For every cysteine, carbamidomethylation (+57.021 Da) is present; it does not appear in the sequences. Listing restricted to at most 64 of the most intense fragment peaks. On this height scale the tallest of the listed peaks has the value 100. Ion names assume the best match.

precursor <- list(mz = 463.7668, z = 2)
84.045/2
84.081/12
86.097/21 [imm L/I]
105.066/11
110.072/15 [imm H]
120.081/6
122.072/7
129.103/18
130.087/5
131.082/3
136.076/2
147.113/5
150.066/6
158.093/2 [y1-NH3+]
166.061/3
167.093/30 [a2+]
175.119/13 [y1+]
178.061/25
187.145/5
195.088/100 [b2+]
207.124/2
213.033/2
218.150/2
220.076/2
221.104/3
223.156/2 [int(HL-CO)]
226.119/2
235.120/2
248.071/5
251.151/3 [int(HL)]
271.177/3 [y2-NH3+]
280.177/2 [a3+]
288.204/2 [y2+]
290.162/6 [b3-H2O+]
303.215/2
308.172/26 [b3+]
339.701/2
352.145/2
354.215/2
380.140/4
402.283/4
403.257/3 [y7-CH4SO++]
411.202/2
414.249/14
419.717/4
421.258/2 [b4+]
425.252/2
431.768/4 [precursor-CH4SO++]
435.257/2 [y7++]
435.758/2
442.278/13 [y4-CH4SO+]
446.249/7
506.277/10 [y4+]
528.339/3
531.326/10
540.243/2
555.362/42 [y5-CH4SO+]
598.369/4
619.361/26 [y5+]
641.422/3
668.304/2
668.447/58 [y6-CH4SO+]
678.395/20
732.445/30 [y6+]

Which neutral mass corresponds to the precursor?
Taking the proton mass 1.00728 off the m/z and then multiplying by 2 gives 925.519 Da.

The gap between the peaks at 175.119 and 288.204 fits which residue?
Gap of 113.085 observed, consistent with residue mass 113.084 for leucine or isoleucine (L/I).

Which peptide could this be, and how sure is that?
1) GHLLAM(ox)LR (confident, 99%)

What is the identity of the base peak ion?
It is b2+ at m/z 195.088: the first 2 residues (GH), charge 1+.

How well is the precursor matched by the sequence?
Compared with the calculated m/z (463.7657), the error amounts to +2.5 ppm.

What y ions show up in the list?
y1, y2, y4, y5, y6 and y7.

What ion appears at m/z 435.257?
m/z 435.257 is labelled y7++, which refers to the last 7 residues (HLLAMLR), charge 2+.